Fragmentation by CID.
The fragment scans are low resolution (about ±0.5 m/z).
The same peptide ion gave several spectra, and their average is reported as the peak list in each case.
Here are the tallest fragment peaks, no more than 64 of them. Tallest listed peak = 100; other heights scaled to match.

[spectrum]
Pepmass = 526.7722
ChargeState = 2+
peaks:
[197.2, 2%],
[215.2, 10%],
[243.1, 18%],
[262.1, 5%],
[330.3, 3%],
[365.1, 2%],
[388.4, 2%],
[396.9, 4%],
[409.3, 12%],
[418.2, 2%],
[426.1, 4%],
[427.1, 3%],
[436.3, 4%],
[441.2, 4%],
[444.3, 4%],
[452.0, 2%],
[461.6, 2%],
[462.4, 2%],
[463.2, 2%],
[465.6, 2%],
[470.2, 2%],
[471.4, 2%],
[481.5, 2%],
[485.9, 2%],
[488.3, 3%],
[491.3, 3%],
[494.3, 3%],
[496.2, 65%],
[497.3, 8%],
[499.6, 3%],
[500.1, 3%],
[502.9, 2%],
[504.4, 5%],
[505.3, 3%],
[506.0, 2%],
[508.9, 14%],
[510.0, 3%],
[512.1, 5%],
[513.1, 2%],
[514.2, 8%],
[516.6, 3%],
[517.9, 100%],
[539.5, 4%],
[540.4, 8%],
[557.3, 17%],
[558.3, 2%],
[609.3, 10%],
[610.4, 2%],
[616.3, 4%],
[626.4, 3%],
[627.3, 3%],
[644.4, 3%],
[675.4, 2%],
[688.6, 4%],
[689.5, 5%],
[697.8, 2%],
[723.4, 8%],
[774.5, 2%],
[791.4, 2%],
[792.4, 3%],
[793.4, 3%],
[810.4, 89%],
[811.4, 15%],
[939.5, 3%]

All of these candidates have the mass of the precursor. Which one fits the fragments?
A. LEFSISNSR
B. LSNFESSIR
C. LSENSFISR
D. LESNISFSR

Answer: D

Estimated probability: 99%
Assigned peaks:
- a2, 215.2
- b2, 243.1
- y2, 262.1
- b3, 330.3
- y3, 409.3
- b4-18, 426.1
- b4, 444.3
- y8^2+, 470.2
- y4, 496.2
- y4 iso1, 497.3
- parent-18^2+, 517.9
- b5-17, 540.4
- b5, 557.3
- b5 iso1, 558.3
- y5, 609.3
- y5 iso1, 610.4
- a6, 616.3
- b6-18, 626.4
- b6, 644.4
- y6, 723.4
- b7, 791.4
- y7-18, 792.4
- y7, 810.4
- y7 iso1, 811.4
- y8, 939.5